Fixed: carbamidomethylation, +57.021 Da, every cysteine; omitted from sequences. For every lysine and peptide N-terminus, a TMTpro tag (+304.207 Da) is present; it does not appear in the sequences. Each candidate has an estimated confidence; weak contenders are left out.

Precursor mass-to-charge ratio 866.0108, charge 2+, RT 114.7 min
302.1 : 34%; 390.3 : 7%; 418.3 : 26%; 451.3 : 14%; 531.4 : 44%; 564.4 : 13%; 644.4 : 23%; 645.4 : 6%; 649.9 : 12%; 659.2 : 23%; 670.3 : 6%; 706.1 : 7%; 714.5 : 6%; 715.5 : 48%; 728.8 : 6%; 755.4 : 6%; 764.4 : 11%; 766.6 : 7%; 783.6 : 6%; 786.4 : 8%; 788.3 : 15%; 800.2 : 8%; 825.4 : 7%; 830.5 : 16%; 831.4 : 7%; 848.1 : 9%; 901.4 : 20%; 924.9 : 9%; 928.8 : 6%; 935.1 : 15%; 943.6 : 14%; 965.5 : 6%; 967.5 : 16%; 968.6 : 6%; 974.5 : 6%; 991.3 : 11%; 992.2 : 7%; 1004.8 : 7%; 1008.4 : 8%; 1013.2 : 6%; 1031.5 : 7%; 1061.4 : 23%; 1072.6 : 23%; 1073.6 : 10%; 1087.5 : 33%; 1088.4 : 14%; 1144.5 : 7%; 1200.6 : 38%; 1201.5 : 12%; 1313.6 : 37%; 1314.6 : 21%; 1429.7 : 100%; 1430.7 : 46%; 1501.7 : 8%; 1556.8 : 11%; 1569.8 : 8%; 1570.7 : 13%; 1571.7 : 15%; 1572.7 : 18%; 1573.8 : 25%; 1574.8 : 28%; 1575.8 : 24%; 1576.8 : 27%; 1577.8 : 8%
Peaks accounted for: 659.2 = y5, 788.3 = y6, 901.4 = y7, 451.3 = y7 2+, 1087.5 = y8, 1200.6 = y9, 1313.6 = y10, 418.3 = b1, 531.4 = b2, 644.4 = b3, 830.5 = b4, 943.6 = b5, 1072.6 = b6, 1556.8 = b10, 390.3 = a1, 645.4 = b3 iso1, 831.4 = b4 iso1, 1073.6 = b6 iso1, 1088.4 = y8 iso1, 1201.5 = y9 iso1, 1314.6 = y10 iso1
Best match: LLLWLEQNLER (99%)
Mods: only the fixed ones
Formula: C74[13C]7H132N18[15N]2O21
Precursor mass error: +1.1 ppm
Share of listed intensity explained: 39%
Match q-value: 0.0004
Protein match: Cyclic nucleotide-gated channel beta-1 (CNGB1, Q14028)
Position in protein: 158-168
Organism: Homo sapiens

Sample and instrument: Sample source (organism): Homo sapiens. Experimental condition: material: retina (macular punch inferior to fovea); mixed in multiplex: post-mortem interval 12 h and 18 h, 7 donors; fraction: high pH fraction 34% acetonitrile. Peptides were produced with trypsin as the protease. For these measurements the instrument was Orbitrap Eclipse and fragmentation was done by CID. MS2 resolution: low (0.5 m/z tolerance).